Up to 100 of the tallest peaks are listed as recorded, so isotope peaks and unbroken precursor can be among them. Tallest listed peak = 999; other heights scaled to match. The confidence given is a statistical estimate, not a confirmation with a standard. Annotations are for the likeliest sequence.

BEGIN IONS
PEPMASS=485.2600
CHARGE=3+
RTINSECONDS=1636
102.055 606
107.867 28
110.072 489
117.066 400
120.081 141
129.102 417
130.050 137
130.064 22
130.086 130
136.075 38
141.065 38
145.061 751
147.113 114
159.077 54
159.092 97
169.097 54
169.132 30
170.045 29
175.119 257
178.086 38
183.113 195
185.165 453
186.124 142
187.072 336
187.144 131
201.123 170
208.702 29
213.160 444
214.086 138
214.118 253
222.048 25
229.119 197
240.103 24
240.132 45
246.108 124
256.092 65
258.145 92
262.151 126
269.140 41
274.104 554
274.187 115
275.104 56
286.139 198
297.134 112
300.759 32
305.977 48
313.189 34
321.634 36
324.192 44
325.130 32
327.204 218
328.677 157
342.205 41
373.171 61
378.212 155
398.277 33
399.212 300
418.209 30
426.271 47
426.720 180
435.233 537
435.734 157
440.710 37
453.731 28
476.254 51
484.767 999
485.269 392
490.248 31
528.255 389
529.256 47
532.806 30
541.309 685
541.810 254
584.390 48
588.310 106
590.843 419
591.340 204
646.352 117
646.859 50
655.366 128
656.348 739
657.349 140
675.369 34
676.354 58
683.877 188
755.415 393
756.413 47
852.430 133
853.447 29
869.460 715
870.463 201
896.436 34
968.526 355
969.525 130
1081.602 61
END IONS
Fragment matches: 175.12 [y(1)+ +R] | 262.15 [y(2)+ +S] | 399.21 [y(3)+ +H] | 528.26 [y(4)+ +E] | 656.35 [y(5)+ +K] | 328.68 [y(5)++] | 755.42 [y(6)+ +V] | 378.21 [y(6)++] | 869.46 [y(7)+ +N] | 435.23 [y(7)++] | 968.53 [y(8)+ +V] | 1081.60 [y(9)+ +L] | 541.31 [y(9)++] | 590.84 [y(10)++ +V] | 655.37 [y(11)++ +E] | 683.88 [y(12)++ +G] | 145.06 [b(2)+ +SG] | 274.10 [b(3)+ +E] | 373.17 [b(4)+ +V] | 852.43 [y(7)-NH3+] | 426.72 [y(7)-NH3++] | 476.25 [y(8)-NH3++] | 256.09 [b(3)-H2O+] | 588.31 [b(11)-NH3++] | 117.07 [a(2)+] | 246.11 [a(3)+] | 159.08 [int. GE-CO] | 185.17 [int. VL-CO] | 186.12 [int. VN-CO] | 187.07 [int. GE] | 201.12 [int. EV-CO] | 213.16 [int. VL] | 214.12 [int. VN] | 229.12 [int. EV] | 240.13 [int. KE-H2O] | 258.15 [int. KE] | 286.14 [int. GEV] | 313.19 [int. VNV] | 327.20 [int. LVN] | 426.27 [int. VLVN] | 102.06 [immonium E] | 110.07 [immonium H] | 275.10 [b(3)+ isotope] | 435.73 [y(7)++ isotope] | 529.26 [y(4)+ isotope] | 541.81 [y(9)++ isotope] | 591.34 [y(10)++ isotope] | 657.35 [y(5)+ isotope] | 756.41 [y(6)+ isotope] | 870.46 [y(7)+ isotope] | 969.53 [y(8)+ isotope]
Matches:
1. SGEVLVNVKEHSR, fairly high
Mods: none; Calculated mass: 1452.7685 Da; Mass error: -7.1 ppm; Explained intensity: 75%; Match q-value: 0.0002; Organism: Homo sapiens; Observed mass: 1452.758 Da

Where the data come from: The sample was taken from Homo sapiens. The sample: run type: fraction series; material: kidney cortex biopsy, pooled; fraction: gel slice 16. Cleaved with trypsin. Instrument for these spectra: Q Exactive HF.